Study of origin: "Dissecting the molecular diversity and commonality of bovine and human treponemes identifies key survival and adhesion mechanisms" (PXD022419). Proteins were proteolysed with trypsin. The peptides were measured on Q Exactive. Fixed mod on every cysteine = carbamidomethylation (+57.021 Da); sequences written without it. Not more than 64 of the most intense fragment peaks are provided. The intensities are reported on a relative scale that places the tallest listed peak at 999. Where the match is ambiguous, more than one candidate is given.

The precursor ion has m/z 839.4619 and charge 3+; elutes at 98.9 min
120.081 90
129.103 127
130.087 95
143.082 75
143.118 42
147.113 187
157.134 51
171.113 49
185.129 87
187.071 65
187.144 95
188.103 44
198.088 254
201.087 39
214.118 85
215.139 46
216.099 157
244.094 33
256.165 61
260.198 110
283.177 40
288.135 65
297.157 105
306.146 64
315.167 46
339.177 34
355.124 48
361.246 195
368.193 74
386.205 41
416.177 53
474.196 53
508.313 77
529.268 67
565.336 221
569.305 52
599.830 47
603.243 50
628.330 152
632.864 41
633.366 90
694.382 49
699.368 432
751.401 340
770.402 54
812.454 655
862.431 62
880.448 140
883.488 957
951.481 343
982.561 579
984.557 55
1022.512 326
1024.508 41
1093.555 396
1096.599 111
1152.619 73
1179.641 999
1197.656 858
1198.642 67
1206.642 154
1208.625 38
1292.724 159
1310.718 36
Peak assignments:
| m/z | ion |
|---|---|
| 1179.641 | b12-H2O |
| 883.488 | b9 |
| 1197.656 | b12 |
| 812.454 | b8 |
| 982.561 | b10 |
| 699.368 | b7 |
| 1093.555 | y11 |
| 951.481 | y9 |
| 751.401 | y7 |
| 1022.512 | y10 |
| 198.088 | int. NT-H2O |
| 565.336 | y5 |
| 361.246 | y3 |
| 147.113 | y1 |
| 1292.724 | b13-H2O |
| 216.099 | int. NT |
| 1206.642 | y12 |
| 628.330 | b6 |
| 880.448 | y8 |
| 129.103 | y1-H2O |
| 1096.599 | b11 |
| 260.198 | y2 |
| 297.157 | int. VNT-H2O |
| 130.087 | y1-NH3 |
| 187.144 | int. TL-CO |
| 120.081 | immonium F |
| 185.129 | int. AI |
| 214.118 | int. VN |
| 508.313 | y4 |
| 143.082 | int. AA |
| 529.268 | b5 |
| 288.135 | int. GFT-H2O |
| 187.071 | int. EG |
| 306.146 | int. GFT |
| 862.431 | y8-H2O |
| 256.165 | int. AIA |
| 416.177 | b4 |
| 157.134 | int. AI-CO |
| 171.113 | int. VA |
| 694.382 | y6 |
| 215.139 | int. TL |
| 315.167 | int. VNT |
| 188.103 | int. NT-CO |
| 143.118 | int. VA-CO |
| 386.205 | int. AVNT |
| 201.087 | int. AE |
| 1310.718 | b13 |
| 339.177 | y6-NH3²⁺ |
| 244.094 | int. GEG |
ID: KGDDIVAIAVNTLLAAAEGEGFTIK, probability 0.99
Mods: none
Formula: C112H186N28O37
Monoisotopic mass: 2515.3534 Da
Precursor mass error: +4.2 ppm
Share of listed intensity explained: 92%
Bonds covered: 21 of 24
Protein match: F420-0--gamma-glutamyl ligase (FUT82_04200, A0A0B7GWU1)
Measured neutral mass: 2515.364 Da